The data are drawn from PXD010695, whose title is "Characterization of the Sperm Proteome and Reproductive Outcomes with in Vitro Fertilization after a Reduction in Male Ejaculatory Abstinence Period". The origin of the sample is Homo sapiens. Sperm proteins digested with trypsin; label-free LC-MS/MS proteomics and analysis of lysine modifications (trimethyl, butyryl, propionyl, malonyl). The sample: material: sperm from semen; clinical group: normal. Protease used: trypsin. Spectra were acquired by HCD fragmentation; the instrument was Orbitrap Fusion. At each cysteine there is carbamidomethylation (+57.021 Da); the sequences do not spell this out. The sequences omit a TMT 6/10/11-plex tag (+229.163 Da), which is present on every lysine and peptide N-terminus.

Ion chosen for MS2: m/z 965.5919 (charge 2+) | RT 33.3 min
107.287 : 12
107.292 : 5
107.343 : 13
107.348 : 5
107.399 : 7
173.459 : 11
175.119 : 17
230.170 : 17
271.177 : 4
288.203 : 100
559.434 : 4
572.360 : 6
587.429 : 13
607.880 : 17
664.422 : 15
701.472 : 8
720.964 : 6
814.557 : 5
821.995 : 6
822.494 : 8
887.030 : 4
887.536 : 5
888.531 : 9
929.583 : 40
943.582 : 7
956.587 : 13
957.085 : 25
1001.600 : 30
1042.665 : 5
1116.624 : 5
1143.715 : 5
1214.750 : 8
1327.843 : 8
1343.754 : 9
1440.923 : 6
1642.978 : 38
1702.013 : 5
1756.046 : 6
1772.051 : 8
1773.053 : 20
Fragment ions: 175.119 (y(1)), 230.170 (cleaved tag), 271.177 (y(2)-17), 288.203 (y(2)), 559.434 (a(1)), 572.360 (b(6)^2), 587.429 (b(1)), 607.880 (b(7)^2), 664.422 (b(8)^2), 701.472 (b(2)), 720.964 (b(9)^2), 814.557 (b(3)), 821.995 (b(11)^2), 822.494 (b(11)^2 13C), 929.583 (b(4)), 956.587 (prec-18^2), 957.085 (prec-17^2), 1001.600 (y(9)), 1042.665 (b(5)), 1116.624 (y(10)), 1143.715 (b(6)), 1214.750 (b(7)), 1327.843 (b(8)), 1343.754 (y(12)), 1440.923 (b(9)), 1642.978 (b(11))
Candidates:
1. KNIDLTAIISDLR | secure
Mods: only the fixed ones; Molecular formula: C80[13C]8H154N20[15N]2O25; Calculated mass: 1929.1665 Da; Precursor mass error: +1.4 ppm; Intensity explained: 78%; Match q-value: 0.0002; Organism: Homo sapiens